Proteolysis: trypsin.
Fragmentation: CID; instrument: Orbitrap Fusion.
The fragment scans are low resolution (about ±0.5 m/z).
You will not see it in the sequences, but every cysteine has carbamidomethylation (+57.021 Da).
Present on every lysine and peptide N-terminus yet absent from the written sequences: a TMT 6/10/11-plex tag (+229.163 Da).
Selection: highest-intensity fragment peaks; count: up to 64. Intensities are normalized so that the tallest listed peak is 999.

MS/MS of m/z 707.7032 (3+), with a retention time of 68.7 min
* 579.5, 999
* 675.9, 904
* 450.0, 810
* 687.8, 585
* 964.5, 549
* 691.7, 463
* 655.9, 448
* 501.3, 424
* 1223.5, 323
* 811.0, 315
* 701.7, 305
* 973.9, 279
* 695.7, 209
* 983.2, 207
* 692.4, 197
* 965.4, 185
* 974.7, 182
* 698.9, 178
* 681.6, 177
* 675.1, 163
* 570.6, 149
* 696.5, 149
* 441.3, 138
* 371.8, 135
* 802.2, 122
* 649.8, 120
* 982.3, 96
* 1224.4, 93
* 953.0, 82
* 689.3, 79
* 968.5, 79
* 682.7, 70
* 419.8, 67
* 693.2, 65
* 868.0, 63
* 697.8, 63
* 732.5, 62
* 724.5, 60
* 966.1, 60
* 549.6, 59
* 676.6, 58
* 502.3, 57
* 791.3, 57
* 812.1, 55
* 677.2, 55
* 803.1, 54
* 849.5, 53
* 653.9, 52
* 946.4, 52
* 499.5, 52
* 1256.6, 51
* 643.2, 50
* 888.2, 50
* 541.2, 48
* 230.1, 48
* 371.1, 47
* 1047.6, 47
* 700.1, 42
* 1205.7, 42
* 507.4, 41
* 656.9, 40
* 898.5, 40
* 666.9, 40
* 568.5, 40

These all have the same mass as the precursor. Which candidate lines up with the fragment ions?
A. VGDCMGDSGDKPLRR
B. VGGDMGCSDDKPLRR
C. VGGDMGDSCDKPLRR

A; VGDCMGDSGDKPLRR. The b and y ion matches total 13 for A, 9 for B and 9 for C.

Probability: 0.99
Assigned peaks: {"579.5": "y8^2 or y13^3", "450.0": "y5^2", "964.5": "b7", "501.3": "b3", "1223.5": "b10", "811.0": "y12^2", "701.7": "prec-18^3", "973.9": "b14^2", "965.4": "b7 iso1", "570.6": "y8-18^2", "802.2": "y12-18^2", "649.8": "b14^3", "1224.4": "b10 iso1", "502.3": "b3 iso1", "849.5": "b6", "946.4": "b7-18", "507.4": "y6^2", "898.5": "y5"}